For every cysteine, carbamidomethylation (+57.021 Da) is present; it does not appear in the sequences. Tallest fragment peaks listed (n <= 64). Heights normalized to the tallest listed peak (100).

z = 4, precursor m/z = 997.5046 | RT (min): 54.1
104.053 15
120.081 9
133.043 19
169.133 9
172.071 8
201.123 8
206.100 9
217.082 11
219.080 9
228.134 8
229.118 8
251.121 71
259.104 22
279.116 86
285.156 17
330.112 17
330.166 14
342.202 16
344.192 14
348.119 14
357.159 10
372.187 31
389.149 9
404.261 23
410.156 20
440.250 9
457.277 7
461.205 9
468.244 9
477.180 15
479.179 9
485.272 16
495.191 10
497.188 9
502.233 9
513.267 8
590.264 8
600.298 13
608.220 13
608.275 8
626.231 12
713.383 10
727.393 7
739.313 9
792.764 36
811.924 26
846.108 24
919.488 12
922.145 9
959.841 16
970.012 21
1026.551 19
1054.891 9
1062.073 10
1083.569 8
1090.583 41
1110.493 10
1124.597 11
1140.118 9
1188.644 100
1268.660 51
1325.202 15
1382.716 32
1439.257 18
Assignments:
104.053  imm. M
120.081  imm. F
133.043  imm. C(cam)
172.071  int. GN
201.123  int. LS
217.082  int. SE
219.080  int. MS
228.134  int. NI
229.118  int. ID
251.121  a2
259.104  int. SGN
279.116  b2
285.156  int. GNI
330.112  int. MSE-H2O
330.166  int. SEL
342.202  int. IID
348.119  int. MSE
357.159  int. CPV
372.187  int. LSGN
389.149  int. DIC
404.261  y3
410.156  b3
461.205  int. MSEL
479.179  b4-H2O
495.191  int. FMSE
497.188  b4
502.233  int. IDIC
608.220  b5-H2O
626.231  b5
727.393  y19 3+
739.313  b6
792.764  y21 3+
811.924  y13 2+
846.108  y22 3+
919.488  y15 2+
922.145  y24 3+
959.841  y25 3+
970.012  y16 2+
1026.551  y17 2+
1062.073  y18 2+
1083.569  y29 3+
1090.583  y19 2+
1110.493  b10
1140.118  y20 2+
1188.644  y21 2+
1268.660  y22 2+
1325.202  y23 2+
1382.716  y24 2+
1439.257  y25 2+
Possible sequences:
#1 MFMSELSGNIIDICPVGALTSKPYAFTARPWETRK: almost certain
PTMs: only the fixed ones; Mass error: +0.0 ppm; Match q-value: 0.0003; Order not shown by the fragments: M1-F2, S7-I10, S21-K22, P23-E32, T33-K35

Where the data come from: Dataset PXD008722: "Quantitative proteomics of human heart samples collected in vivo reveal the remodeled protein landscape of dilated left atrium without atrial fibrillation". Organism of origin: Homo sapiens. Sample details: material: right atrium biopsy; clinical group: mitral valve regurgitation; fraction: 6. The proteins had been digested by trypsin. Acquisition details: instrument Q Exactive, fragmentation HCD.